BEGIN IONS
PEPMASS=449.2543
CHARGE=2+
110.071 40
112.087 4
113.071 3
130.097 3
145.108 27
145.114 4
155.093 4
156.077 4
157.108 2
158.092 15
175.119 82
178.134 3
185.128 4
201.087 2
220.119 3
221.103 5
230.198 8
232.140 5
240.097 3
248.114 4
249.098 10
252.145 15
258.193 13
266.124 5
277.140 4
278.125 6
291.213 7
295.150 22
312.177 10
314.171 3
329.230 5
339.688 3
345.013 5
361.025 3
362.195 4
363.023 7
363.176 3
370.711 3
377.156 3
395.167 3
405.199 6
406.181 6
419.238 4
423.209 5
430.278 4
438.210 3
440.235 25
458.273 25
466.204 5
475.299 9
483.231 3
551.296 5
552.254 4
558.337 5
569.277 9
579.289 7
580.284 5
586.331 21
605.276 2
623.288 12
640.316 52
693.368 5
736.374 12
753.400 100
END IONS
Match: [iTRAQ4plex]-LAEGAHR
Reliability: uncertain
Other candidates: [iTRAQ4plex]-LEAGAHR - outside chance
Identified fragments, assuming the first: 175.12 = y1, 312.18 = y2, 440.24 = y4, 569.28 = y5, 640.32 = y6, 258.19 = b1, 329.23 = b2, 458.27 = b3, 586.33 = b5, 362.20 = b6^2, 157.11 = y1-H2O, 158.09 = y1-NH3, 295.15 = y2-NH3, 423.21 = y4-NH3, 552.25 = y5-NH3, 623.29 = y6-NH3, 230.20 = a1, 430.28 = a3, 558.34 = a5, 201.09 = internal AE, 266.12 = internal GAH, 395.17 = internal EGAH, 110.07 = imm. H, 112.09 = imm. R-NH3, 145.11 = intact tag

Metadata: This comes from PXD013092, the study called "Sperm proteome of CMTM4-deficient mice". Derived from Mus musculus. Proteins were subjected to digestion with trypsin. Data acquired on Q Exactive.